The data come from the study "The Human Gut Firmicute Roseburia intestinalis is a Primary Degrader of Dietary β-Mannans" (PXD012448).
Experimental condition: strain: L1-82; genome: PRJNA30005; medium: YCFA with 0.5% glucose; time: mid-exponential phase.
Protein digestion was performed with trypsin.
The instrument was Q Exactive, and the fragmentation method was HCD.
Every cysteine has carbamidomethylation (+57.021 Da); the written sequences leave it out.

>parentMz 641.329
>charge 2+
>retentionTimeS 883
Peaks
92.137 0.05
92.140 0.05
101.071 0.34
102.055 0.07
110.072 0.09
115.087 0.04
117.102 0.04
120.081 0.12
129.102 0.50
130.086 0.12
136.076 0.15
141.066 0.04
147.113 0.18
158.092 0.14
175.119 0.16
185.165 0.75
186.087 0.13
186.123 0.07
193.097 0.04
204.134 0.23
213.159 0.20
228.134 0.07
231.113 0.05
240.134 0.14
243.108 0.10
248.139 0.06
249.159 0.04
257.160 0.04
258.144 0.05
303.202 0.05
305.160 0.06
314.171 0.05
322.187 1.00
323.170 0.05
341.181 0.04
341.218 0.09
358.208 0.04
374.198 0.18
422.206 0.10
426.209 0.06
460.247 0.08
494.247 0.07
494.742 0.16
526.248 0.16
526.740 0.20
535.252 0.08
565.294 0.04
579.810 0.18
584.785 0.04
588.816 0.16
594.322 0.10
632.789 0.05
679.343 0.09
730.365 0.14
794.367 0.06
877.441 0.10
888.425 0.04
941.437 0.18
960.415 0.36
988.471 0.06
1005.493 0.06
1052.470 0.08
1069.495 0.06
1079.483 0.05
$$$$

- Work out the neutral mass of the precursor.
  The m/z less the proton mass (1.00728), all multiplied by 2, is 1280.643 Da.

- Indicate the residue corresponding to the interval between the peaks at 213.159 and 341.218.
  Difference 128.059, in line with glutamine (Q) (residue mass 128.059).

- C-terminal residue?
  Lysine [K].

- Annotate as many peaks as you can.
  147.113 -> y1, 422.206 -> y3, 679.343 -> y5, 794.367 -> y6, 941.437 -> y7, 1069.495 -> y8, 535.252 -> y8^2, 584.785 -> y9^2, 213.159 -> b2, 341.218 -> b3, 129.102 -> y1-H2O, 130.086 -> y1-NH3, 257.160 -> y2-H2O, 258.144 -> y2-NH3, 358.208 -> y3-CH4SO, 877.441 -> y7-CH4SO, 1005.493 -> y8-CH4SO, 1052.470 -> y8-NH3, 526.248 -> y8-H2O^2, 526.740 -> y8-NH3^2, 185.165 -> a2, 101.071 -> Imm-Q, 102.055 -> Imm-E, 120.081 -> Imm-F

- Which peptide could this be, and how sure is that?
  LVQFDEKM[+15.9949]QK [0.99]

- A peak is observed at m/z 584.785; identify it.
  m/z 584.785 = y9^2; the last 9 residues (VQFDEKMQK), charge 2+.

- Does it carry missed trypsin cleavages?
  Yes: after K7 (1 in all).

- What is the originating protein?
  Ribosome-recycling factor (frr, C7GFX6), residues 5 to 14.